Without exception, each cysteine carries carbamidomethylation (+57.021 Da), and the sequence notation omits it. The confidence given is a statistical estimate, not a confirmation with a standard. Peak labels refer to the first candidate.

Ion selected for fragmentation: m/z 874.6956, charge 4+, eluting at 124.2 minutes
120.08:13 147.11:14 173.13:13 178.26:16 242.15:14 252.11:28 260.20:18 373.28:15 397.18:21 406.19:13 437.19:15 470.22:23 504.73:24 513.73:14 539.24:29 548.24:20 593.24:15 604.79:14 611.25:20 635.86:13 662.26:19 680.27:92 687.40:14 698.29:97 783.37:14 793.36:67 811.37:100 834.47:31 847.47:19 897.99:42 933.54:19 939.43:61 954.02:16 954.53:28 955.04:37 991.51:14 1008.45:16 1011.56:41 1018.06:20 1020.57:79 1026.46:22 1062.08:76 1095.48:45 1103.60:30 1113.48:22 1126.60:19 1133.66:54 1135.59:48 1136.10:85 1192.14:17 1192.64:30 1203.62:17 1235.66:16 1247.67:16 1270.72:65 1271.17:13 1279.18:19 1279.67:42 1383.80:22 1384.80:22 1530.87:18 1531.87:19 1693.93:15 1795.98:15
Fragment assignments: y1 +K at 147.11 | y2 +L at 260.20 | y3 +L at 373.28 | y6 +NAE at 687.40 | y7 +F at 834.47 | y8 +V at 933.54 | y9 +S at 1020.57 | y10 +L at 1133.66 | y11 +H at 1270.72 | y11++ at 635.86 | y12 +L at 1383.80 | y13 +F at 1530.87 | y14 +Y at 1693.93 | y14++ at 847.47 | y15++ +T at 897.99 | y16++ +L at 954.53 | y17++ +N at 1011.56 | y18++ +T at 1062.08 | y19++ +M(ox) at 1135.59 | y20++ +L at 1192.14 | y21++ +S at 1235.66 | y22++ +S at 1279.18 | y26+++ at 991.51 | b2 +NH at 252.11 | b4 +GQ at 437.19 | b6 +SS at 611.25 | b7 +S at 698.29 | b8 +I at 811.37 | b8++ at 406.19 | b9 +Q at 939.43 | b9++ at 470.22 | b10 +S at 1026.46 | b10++ at 513.73 | b11 +S at 1113.48 | y19-CH4SO++ at 1103.60 | y19-H2O++ at 1126.60 | b6-H2O at 593.24 | b7-H2O at 680.27 | b8-H2O at 793.36 | b8-H2O++ at 397.18 | b10-H2O at 1008.45 | b10-H2O++ at 504.73 | b11-H2O at 1095.48 | b11-H2O++ at 548.24 | b12-H2O++ at 604.79 | a8 at 783.37 | IQ internal at 242.15 | Imm-F at 120.08 | y16++ isotope at 955.04 | y19++ isotope at 1136.10 | y20++ isotope at 1192.64 | y22++ isotope at 1279.67 | y12 isotope at 1384.80 | y13 isotope at 1531.87
Rank 1: NHGQSSSIQSSLM(ox)TNLTYFLHLSVFNAELLK, 99%
Modifications: oxidation on M13
Elemental formula: C155H243N41O49S
Theoretical neutral mass: 3494.7504 Da
Precursor mass error: +0.8 ppm
Explained intensity: 91%
Protein match: Condensin complex subunit 1 (YCS4, Q06156)
Position in protein: 229-259
Organism: Saccharomyces cerevisiae

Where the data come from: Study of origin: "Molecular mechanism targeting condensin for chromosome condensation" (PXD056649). The analysed material came from Saccharomyces cerevisiae. Crosslinking mass spectrometry of recombinant budding yeast proteins to map how the shugoshin Sgo1 binds the condensin subunit Ycg1. Full-length Sgo1 with the condensin holo-complex, and an Sgo1 fragment (350-590) with a Ycg1-Brn1 subcomplex, were crosslinked with BS3 or EDC and the crosslinked bands were digested and analysed. Proteins were subjected to digestion with trypsin. Instrument used: Orbitrap Fusion Lumos.